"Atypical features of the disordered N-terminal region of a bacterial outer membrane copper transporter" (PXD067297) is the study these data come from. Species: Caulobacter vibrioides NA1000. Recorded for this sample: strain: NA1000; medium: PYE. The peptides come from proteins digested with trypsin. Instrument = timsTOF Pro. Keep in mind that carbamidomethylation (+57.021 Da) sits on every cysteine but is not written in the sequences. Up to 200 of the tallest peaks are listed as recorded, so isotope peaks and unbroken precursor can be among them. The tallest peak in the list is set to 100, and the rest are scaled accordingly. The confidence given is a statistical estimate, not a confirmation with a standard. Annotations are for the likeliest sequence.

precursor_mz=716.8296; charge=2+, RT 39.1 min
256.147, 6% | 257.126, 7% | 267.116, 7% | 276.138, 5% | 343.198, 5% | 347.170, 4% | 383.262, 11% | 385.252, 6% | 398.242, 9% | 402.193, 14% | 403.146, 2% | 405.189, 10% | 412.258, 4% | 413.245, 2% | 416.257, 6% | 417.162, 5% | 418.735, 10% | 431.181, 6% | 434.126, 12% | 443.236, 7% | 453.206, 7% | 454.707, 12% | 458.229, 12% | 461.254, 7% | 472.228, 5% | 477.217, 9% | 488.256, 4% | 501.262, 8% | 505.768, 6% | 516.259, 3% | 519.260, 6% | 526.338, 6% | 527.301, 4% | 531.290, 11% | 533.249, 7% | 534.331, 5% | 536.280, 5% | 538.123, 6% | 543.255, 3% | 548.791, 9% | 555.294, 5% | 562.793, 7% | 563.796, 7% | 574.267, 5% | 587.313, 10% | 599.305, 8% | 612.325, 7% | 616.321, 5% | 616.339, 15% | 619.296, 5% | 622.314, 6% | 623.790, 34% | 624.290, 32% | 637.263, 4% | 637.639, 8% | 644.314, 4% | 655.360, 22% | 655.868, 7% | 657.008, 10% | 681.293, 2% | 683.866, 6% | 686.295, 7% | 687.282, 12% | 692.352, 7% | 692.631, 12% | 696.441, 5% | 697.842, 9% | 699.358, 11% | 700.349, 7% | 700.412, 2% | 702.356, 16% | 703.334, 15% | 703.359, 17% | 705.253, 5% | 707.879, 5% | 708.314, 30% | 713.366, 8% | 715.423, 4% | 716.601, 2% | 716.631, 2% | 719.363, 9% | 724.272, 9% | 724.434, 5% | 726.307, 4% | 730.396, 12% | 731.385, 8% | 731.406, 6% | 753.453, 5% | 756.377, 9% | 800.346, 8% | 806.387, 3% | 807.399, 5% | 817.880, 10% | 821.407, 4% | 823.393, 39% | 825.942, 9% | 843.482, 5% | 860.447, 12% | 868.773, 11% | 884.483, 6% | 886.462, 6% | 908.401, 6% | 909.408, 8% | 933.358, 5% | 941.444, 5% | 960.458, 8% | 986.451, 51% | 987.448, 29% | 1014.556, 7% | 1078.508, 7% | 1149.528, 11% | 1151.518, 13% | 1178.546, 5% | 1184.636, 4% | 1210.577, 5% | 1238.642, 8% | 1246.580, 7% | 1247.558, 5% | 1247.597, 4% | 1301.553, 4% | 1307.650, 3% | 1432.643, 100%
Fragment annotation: 1432.643 precursor, 986.451 y8, 823.393 y7, 623.790 y10^2, 624.290 y10^2 iso1, 708.314 precursor-17^2, 987.448 y8 iso1, 1149.528 y9, 1246.580 y10, 416.257 y4, 256.147 a2
Hits:
* WPYYDEYGALR	0.99
PTMs: none
Precursor error: -0.9 ppm
Matched intensity: 30%
Species: Caulobacter vibrioides
Precursor neutral mass: 1431.645 Da
Stretches of unproven order: D5-Y7, G8-R11